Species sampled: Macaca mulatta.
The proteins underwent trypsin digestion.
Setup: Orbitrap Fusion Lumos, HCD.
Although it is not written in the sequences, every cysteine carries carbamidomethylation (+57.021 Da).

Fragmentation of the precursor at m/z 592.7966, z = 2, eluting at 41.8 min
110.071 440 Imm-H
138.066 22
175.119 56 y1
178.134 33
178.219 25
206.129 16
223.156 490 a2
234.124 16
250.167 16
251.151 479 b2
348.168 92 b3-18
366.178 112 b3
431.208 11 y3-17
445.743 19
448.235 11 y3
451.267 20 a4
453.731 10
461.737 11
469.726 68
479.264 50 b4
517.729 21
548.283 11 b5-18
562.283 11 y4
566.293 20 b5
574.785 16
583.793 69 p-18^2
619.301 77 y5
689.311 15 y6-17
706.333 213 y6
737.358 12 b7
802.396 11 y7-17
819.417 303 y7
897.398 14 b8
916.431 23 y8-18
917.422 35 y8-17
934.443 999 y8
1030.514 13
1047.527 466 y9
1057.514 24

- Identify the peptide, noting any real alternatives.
  HLDLSGNCLR (99%)

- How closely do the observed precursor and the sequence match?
  m/z (calc) = 592.7957; error = +1.6 ppm.